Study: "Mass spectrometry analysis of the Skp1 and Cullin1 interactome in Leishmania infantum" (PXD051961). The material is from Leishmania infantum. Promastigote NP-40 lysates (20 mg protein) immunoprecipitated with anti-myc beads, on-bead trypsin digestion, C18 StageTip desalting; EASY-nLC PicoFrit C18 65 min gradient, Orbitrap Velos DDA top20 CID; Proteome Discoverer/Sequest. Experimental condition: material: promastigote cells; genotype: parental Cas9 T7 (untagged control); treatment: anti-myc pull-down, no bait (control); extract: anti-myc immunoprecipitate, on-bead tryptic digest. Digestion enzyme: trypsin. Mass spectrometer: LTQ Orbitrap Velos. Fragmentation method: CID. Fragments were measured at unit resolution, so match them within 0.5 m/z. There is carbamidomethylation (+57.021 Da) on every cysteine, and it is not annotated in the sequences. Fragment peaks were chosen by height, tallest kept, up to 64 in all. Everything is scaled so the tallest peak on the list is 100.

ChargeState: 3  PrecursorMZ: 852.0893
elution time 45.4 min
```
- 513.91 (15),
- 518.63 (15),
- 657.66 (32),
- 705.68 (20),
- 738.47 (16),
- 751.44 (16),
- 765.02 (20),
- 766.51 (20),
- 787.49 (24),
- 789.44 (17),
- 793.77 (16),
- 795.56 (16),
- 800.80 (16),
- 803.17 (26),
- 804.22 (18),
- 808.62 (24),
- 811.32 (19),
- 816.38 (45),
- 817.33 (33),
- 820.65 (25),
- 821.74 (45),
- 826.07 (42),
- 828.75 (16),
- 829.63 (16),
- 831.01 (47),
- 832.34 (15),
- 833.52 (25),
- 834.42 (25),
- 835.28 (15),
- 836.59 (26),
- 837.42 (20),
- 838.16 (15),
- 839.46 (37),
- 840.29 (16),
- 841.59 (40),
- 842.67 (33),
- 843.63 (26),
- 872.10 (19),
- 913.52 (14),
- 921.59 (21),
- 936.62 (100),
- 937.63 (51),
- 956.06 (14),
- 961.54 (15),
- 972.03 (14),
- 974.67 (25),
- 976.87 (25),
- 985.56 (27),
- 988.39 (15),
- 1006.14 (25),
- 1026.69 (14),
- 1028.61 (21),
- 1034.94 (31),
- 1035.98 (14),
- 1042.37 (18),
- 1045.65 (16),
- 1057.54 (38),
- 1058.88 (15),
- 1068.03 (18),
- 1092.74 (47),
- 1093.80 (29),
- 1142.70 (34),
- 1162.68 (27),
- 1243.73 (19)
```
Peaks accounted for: 518.63 (y9²⁺) | 657.66 (y17³⁺) | 765.02 (y13²⁺) | 821.74 (y14²⁺) | 839.46 (y7) | 840.29 (y7 isotope) | 913.52 (b8) | 921.59 (y16²⁺) | 936.62 (y8) | 937.63 (y8 isotope) | 985.56 (y17²⁺) | 1026.69 (b9) | 1042.37 (y18²⁺) | 1092.74 (y19²⁺) | 1243.73 (b11)
Match: CPITLQEALCGFEVPIEHLDGR
Probability: 99%
Next best: none in contention
Mods: only the fixed ones; Chemical formula: C111H176N30O35S2; Precursor mass error: +4.1 ppm; Bond coverage: 10 of 21; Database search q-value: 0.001; Order taken from the database: C1-I3, E7-A8, C10-G11, F12-E13, I16-R22